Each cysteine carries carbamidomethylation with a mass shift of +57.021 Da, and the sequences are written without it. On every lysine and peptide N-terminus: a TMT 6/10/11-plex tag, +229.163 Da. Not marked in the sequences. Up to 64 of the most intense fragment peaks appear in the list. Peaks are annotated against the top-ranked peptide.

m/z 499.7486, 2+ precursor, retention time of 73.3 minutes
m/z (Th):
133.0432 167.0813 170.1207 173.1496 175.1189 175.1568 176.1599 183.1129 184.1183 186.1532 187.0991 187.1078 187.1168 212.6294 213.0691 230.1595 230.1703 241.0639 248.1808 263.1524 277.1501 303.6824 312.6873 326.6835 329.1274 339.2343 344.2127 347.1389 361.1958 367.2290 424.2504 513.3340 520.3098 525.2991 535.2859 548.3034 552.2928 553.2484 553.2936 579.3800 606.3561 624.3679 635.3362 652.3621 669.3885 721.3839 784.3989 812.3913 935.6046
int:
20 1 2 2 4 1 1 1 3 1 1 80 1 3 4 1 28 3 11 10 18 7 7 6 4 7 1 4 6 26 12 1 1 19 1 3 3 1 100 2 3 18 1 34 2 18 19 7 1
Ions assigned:
- 187.1078: y2 +PA
- 347.1389: y3 +C
- 367.2290: b1 +H
- 424.2504: b2 +G
- 553.2936: b3 +E
- 652.3621: b4 +V
- 326.6835: b4(2+)
- 812.3913: b5 +C
- 329.1274: y3-H2O
- 535.2859: b3-H2O
- 339.2343: a1
- 525.2991: a3
- 624.3679: a4
- 784.3989: a5
- 133.0432: imm(C(cam))
- 230.1703: tag ion
Match: HGEVCPA
Confidence: good, 95%
Modified residues: only the fixed ones
Precursor error: -2.8 ppm
Share of listed intensity explained: 75%
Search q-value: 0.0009
Measured neutral mass: 997.483 Da
Specificity: one end was not made by the enzyme
Residues the ladder does not order: P6-A7

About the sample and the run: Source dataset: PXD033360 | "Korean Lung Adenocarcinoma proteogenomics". Biological source: Homo sapiens. Sample details: material: lung tissue; clinical group: never-smoker lung adenocarcinoma without EGFR or ALK alteration; extract: tryptic peptides, high-pH reversed-phase fraction, global proteome; fraction: 10. The digesting enzyme was trypsin. Spectra were acquired by HCD fragmentation; the instrument was Q Exactive.